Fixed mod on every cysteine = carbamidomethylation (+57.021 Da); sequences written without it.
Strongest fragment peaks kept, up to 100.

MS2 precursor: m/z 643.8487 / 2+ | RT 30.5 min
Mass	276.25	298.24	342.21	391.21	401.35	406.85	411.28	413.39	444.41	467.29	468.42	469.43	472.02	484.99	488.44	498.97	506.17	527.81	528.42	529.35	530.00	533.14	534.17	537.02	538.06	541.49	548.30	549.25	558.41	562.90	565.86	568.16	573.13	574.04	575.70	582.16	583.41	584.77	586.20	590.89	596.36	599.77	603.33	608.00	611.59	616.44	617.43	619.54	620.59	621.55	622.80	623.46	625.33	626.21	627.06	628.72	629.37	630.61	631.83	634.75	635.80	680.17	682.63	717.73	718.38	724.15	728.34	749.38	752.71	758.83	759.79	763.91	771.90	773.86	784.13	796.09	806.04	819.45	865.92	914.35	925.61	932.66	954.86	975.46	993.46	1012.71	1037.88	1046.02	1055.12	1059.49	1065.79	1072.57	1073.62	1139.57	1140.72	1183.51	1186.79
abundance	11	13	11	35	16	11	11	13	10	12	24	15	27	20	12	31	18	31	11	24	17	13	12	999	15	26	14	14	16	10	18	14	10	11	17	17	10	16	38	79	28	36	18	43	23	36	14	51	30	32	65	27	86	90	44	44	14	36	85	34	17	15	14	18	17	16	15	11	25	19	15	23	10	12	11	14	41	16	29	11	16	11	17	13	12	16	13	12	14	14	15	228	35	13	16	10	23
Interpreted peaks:
| m/z | ion |
|---|---|
| 391.21 | y3 +DKE |
| 619.54 | y5 +LD |
| 1072.57 | y10 |
| 537.02 | y10++ |
| 468.42 | b5 |
| 1073.62 | y10 M+1 |
Best candidate: TLPGVTVLDDKE - 99%
PTMs: none
Formula: C56H95N13O21
Monoisotopic mass: 1285.6765 Da
Protein match: Phosphoglycerate kinase, cytosolic (P07377)
Position in protein: 410-421
Protein's organism: Trypanosoma brucei
Stretches of unproven order: T1-L2, P3-V5, T6-V7, L8-D9, D10-E12

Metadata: The biological source of the sample is Trypanosoma brucei. Conditions of this sample: material: cell lysate; treatment: affinity pull-down with TbUMSBP2 bait; extract: high-salt eluate, SDS-PAGE gel band, tryptic digest. Digested with trypsin. Tandem mass spectra were obtained on LTQ Orbitrap by means of CID fragmentation. Fragment masses are of low resolution, good to about 0.5 m/z.